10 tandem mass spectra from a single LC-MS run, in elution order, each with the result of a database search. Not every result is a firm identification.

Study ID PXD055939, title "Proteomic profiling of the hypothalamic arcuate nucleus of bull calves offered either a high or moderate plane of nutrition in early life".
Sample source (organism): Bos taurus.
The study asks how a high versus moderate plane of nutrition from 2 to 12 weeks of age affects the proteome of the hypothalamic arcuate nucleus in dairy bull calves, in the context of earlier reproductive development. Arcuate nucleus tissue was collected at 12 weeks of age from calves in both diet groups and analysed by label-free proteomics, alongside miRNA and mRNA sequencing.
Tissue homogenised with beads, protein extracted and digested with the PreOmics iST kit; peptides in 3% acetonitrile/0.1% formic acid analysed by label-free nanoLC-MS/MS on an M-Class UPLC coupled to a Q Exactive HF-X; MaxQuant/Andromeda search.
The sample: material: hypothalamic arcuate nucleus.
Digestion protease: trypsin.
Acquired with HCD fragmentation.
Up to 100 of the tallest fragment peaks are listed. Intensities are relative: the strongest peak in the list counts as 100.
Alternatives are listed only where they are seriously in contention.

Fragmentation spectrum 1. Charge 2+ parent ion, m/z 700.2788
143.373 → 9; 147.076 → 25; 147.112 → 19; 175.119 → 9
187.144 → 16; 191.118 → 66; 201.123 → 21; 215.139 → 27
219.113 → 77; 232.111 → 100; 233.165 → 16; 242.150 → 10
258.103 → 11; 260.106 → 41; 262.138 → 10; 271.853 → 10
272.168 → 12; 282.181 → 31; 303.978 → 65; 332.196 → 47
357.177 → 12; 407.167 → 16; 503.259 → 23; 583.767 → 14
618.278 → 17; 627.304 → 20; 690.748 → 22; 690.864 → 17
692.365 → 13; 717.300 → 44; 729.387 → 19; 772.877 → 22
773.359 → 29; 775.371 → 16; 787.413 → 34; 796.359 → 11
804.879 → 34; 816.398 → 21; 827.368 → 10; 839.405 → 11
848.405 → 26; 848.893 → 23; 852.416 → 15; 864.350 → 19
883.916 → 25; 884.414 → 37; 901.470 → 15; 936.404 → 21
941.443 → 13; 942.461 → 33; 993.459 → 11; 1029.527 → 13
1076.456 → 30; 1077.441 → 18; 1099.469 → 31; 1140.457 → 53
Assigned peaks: 147.112: y1 +K, 262.138: y2 +D, 717.300: y6, 864.350: y7 +M(ox), 1140.457: y9 +FE, 260.106: b2 +C(cam)V, 407.167: b3 +F, 1076.456: y9-CH4SO, 232.111: a2
What it could be:
#1 C(cam)VFEM(ox)PN(deam)ENDK [low, 55%]
#2 C(cam)VFEM(ox)PNEN(deam)DK [low, 40%]
Species: Bos taurus

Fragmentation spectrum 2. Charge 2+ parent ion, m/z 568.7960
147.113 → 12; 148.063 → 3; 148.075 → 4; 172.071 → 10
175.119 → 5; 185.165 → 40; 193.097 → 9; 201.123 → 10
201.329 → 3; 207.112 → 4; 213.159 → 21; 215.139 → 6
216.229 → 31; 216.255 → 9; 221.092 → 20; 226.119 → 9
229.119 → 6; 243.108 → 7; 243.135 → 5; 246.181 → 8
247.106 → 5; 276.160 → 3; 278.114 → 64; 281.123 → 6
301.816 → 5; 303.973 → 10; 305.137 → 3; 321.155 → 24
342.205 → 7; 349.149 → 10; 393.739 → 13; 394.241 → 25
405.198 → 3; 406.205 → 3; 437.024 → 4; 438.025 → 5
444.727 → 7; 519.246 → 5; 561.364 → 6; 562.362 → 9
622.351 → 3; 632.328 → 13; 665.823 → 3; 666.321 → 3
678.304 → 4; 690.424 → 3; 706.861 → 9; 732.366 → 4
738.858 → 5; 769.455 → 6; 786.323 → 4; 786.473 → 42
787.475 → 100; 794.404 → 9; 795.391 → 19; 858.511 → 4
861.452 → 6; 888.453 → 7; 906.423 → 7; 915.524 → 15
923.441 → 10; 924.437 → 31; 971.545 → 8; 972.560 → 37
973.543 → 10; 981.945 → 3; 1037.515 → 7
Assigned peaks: 147.113: y1 +K, 276.160: y2 +E, 405.198: y3 +Q(deam), 519.246: y4 +N, 632.328: y5 +L, 795.391: y6 +Y, 924.437: y7 +E, 1037.515: y8 +L, 213.159: b2 +VL, 342.205: b3 +E, 861.452: b7, 906.423: y7-H2O, 185.165: a2
What it could be:
#1 VLEYLNQ(deam)EK [moderate, 75%]
#2 VLEYLN(deam)QEK [very low, 20%]
Species: Bos taurus

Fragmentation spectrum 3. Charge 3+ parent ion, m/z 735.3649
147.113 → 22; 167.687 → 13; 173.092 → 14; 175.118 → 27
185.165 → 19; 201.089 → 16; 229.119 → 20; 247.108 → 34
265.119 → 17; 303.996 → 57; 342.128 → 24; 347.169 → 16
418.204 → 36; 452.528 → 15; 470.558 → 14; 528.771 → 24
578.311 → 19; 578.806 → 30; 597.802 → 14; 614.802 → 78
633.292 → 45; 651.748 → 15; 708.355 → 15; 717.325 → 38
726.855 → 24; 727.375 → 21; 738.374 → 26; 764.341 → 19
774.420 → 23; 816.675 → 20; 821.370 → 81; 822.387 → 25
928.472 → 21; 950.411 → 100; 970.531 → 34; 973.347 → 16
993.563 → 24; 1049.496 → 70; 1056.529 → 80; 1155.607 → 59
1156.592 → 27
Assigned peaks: 175.118: y1 +R, 347.169: y3 +GD, 418.204: y4 +A, 633.292: y6 +SQ, 821.370: y8 +ST, 950.411: y9 +E, 1049.496: y10 +V, 928.472: b10, 1056.529: b12 +AG, 528.771: b12²⁺, 1155.607: b13 +V, 578.311: b13²⁺, 201.089: y4-NH3²⁺, 265.119: y5-NH3²⁺, 717.325: y7-NH3, 727.375: b16-NH3²⁺, 229.119: internal VE
What it could be:
#1 KAEGAALTN(deam)AAGVVESTSQAGDR [moderate, 75%]

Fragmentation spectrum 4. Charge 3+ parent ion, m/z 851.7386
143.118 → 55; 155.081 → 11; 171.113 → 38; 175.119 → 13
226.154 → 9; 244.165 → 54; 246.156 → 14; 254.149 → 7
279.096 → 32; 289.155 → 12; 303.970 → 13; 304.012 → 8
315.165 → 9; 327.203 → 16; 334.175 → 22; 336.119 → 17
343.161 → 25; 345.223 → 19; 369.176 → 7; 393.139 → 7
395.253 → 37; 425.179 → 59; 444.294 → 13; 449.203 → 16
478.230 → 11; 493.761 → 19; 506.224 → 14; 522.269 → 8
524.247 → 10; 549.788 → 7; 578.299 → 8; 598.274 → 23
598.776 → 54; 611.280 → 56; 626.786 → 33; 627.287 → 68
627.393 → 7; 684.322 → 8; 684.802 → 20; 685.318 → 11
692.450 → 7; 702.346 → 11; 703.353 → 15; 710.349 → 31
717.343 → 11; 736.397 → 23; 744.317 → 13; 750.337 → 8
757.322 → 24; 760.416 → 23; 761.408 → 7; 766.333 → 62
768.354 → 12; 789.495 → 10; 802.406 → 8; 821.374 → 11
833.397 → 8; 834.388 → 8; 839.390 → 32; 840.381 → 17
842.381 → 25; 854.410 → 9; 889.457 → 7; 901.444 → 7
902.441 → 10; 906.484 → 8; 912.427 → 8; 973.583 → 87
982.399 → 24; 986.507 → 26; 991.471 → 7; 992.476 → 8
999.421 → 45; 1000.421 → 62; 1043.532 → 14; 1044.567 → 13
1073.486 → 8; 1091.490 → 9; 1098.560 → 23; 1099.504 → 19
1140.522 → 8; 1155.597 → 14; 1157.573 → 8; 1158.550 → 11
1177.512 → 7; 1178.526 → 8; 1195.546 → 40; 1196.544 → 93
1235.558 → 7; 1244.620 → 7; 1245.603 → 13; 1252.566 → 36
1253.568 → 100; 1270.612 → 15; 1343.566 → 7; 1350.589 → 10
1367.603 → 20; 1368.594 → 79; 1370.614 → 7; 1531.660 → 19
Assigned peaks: 175.119: y1 +R, 246.156: y2 +A, 345.223: y3 +V, 444.294: y4 +V, 760.416: y7 +GC(cam)V, 889.457: y8 +E, 986.507: y9 +P, 493.761: y9²⁺, 1043.532: y10 +G, 522.269: y10²⁺, 1157.573: y11 +N, 1244.620: y12 +S
What it could be:
#1 GAGTTSSTDSLDTLSNGPEGC(cam)VVVAR via the M+2 peak [high, 85%]
Molecular formula: C102H171N31O43S | Calculated monoisotopic mass: 2550.1868 Da | Bond coverage: 10 of 25 | Species: Bos taurus

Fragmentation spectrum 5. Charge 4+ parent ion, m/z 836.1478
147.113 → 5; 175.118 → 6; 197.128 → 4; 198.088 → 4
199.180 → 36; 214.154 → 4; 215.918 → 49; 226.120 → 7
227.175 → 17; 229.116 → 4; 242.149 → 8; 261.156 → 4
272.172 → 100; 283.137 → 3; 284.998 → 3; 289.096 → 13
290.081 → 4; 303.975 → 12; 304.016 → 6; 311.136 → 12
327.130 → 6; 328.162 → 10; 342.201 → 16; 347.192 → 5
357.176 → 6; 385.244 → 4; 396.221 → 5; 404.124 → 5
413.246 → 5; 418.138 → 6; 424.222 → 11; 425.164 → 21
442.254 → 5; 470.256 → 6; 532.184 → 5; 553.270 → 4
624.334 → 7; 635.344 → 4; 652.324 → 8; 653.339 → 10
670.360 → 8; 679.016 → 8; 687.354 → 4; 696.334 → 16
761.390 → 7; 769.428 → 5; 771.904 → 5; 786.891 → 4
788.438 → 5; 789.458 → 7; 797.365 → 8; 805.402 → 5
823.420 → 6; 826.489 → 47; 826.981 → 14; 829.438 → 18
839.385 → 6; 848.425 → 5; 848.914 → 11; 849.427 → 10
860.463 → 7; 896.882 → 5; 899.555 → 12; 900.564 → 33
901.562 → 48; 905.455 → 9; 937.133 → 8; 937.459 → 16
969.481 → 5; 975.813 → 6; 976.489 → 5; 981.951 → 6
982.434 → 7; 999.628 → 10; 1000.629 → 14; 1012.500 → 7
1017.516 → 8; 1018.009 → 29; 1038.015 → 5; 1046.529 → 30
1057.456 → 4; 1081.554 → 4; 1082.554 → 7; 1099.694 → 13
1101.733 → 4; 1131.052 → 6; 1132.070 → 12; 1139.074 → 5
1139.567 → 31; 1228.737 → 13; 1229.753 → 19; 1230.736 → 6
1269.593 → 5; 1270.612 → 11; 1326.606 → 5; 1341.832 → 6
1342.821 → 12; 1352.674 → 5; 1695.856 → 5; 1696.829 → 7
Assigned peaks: 175.118: y1 +R, 272.172: y2 +P, 696.334: y6, 797.365: y7 +T, 1057.456: y9 +EM, 839.385: y15²⁺, 896.882: y16²⁺ +N(deam), 981.951: y18²⁺ +GL, 937.133: y26³⁺, 289.096: b3 +AGC(cam), 418.138: b4 +E, 532.184: b5 +N, 823.420: b16-H2O²⁺, 937.459: y26³⁺ 13C
What it could be:
#1 AGC(cam)ENPSISLHVIGLN(deam)GPTHDLEMTPPDDPR via the M+1 peak [high, 90%]
Molecular formula: C141H222N40O50S2 | Calculated monoisotopic mass: 3339.5500 Da | Bond coverage: 11 of 30 | Species: Bos taurus

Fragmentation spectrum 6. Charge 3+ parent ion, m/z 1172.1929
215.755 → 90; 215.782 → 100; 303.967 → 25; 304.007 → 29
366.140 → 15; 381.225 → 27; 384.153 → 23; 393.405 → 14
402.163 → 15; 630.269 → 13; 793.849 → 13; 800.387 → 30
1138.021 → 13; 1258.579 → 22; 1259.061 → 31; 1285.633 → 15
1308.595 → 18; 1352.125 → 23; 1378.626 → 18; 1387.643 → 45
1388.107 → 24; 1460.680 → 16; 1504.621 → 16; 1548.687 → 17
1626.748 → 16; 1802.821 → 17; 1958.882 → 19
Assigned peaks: 381.225: y3 +PHK, 800.387: y8, 1285.633: y13, 1802.821: y18, 1958.882: y20 +GV, 1258.579: y25²⁺, 1460.680: y29²⁺, 1626.748: y33²⁺, 1378.626: y28-NH3²⁺, 402.163: b5-H2O
What it could be:
#1 SSSSASSFASVVEEAEGVDADDTGLESVSSSGTPHK via the M+1 peak [low, 60%]

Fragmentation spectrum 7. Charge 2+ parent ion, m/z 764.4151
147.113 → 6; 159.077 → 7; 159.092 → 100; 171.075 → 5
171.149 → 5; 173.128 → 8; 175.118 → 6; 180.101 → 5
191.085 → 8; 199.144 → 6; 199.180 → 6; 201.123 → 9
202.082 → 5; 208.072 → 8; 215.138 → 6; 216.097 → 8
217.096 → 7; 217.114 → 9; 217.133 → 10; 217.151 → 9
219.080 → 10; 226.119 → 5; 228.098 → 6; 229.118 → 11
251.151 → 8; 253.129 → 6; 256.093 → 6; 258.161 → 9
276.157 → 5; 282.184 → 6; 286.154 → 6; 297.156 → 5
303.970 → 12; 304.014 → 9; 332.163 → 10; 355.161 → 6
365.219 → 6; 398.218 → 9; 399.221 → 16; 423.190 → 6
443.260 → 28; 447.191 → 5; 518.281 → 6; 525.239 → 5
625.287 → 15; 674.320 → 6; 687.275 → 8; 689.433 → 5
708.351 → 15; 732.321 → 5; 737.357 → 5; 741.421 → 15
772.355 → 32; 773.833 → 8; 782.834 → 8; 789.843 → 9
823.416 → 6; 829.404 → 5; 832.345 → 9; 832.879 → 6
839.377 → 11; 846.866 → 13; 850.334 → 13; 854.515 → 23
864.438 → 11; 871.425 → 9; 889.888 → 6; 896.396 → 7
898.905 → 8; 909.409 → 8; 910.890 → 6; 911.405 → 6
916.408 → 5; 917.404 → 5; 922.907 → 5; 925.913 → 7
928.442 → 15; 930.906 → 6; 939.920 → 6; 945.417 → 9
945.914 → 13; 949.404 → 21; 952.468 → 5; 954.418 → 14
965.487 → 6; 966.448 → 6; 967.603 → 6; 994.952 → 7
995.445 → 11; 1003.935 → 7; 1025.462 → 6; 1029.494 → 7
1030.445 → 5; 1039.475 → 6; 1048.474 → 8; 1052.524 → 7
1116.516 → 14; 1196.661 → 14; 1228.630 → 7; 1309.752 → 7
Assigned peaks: 147.113: y1 +K, 443.260: y4 +PQA, 741.421: y7 +ANL, 854.515: y8 +L, 967.603: y9 +L, 1196.661: y11 +DN, 1309.752: y12 +L, 219.080: b2 +M(ox)A, 332.163: b3 +L, 447.191: b4 +D, 674.320: b6 +NL, 201.123: y2-NH3, 191.085: a2
What it could be:
#1 M(ox)ALDNLLANLPQAK [very high, 99%]
Molecular formula: C66H114N18O21S | Calculated monoisotopic mass: 1526.8127 Da | Bond coverage: 8 of 13 | Species: Bos taurus

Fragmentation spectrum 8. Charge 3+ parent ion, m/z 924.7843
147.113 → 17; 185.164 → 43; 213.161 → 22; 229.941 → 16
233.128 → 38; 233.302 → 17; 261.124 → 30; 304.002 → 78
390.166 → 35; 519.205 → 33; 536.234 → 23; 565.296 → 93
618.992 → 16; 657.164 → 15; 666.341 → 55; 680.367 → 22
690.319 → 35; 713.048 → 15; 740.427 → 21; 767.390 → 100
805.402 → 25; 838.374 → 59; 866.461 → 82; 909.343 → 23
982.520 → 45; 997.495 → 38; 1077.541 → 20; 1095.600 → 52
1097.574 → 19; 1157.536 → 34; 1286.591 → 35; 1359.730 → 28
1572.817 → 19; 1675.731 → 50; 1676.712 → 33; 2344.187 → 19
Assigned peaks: 147.113: y1 +K, 565.296: y5, 666.341: y6 +T, 767.390: y7 +T, 866.461: y8 +V, 997.495: y9 +M, 1157.536: y10 +C(cam), 1286.591: y11 +E, 1675.731: y14 +PYE, 838.374: y14²⁺, 213.161: b2 +LV, 740.427: b7, 982.520: b9 +NQ, 1095.600: b10 +L, 185.164: a2, 233.128: internal PY-CO, 261.124: internal PY, 390.166: internal PYE, 519.205: internal PYEE
What it could be:
#1 LVVEEGLNQLPYEEC(cam)MVTTPTGYK via the M+2 peak [moderate, 70%]
#2 LVVEEGLNQLPYEEC(cam)MVTTP(ox)TGFK via the M+2 peak [very low, 20%]

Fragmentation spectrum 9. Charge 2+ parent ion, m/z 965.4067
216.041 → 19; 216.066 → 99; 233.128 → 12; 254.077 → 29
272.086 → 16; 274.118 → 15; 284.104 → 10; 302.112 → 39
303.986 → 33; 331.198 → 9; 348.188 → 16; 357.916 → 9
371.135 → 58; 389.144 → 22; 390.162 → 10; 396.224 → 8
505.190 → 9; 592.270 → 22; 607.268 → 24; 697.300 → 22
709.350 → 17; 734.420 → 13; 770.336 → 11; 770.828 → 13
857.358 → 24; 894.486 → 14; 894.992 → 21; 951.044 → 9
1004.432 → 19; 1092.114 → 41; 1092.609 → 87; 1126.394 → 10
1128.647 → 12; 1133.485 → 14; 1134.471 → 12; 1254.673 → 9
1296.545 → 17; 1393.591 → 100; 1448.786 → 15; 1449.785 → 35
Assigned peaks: 348.188: y4, 607.268: y7 +GSD, 770.336: y8 +Y, 857.358: y9 +S, 1004.432: y10 +F, 1133.485: y11 +E, 1296.545: y12 +Y, 1393.591: y13 +P, 697.300: y13²⁺, 770.828: y14²⁺ +F, 302.112: b2 +DW, 389.144: b3 +S, 284.104: b2-H2O, 371.135: b3-H2O, 274.118: a2
What it could be:
#1 DWSFPYEFSYGSDGGSK via the M+1 peak [very high, 99%]
Molecular formula: C89H113N19O30 | Calculated monoisotopic mass: 1927.7901 Da | Bond coverage: 10 of 16 | Species: Bos taurus

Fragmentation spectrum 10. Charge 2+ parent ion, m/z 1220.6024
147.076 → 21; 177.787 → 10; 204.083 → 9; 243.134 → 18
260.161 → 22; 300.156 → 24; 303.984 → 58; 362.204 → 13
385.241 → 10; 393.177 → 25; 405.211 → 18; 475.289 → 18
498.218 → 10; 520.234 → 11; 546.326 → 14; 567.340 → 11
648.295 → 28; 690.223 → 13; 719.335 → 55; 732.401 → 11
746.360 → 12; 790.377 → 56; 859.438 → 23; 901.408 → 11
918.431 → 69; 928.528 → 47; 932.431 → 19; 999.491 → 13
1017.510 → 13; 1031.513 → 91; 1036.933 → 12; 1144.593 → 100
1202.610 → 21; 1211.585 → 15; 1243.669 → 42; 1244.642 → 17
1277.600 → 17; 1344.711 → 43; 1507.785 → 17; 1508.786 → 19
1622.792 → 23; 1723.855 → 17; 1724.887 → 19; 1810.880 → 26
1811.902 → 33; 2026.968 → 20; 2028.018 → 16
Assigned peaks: 405.211: y3 +TER, 520.234: y4 +D, 648.295: y5 +Q, 719.335: y6 +A, 790.377: y7 +A, 918.431: y8 +Q, 1031.513: y9 +L, 1144.593: y10 +L, 1243.669: y11 +V, 1344.711: y12 +T, 1507.785: y13 +Y, 1622.792: y14 +D, 1723.855: y15 +T, 1810.880: y16 +S, 2026.968: y18 +SE, 243.134: b2 +LE, 300.156: b3 +G, 932.431: b9, 901.408: y8-NH3, 1277.600: b12-H2O, 1211.585: prec-NH3²⁺, 1508.786: y13 13C
What it could be:
#1 LEGLSESTDYTVLLQAAQDTER via the M+1 peak [very high, 99%]
Molecular formula: C103H167N27O41 | Calculated monoisotopic mass: 2438.1813 Da | Bond coverage: 17 of 21 | Species: Bos taurus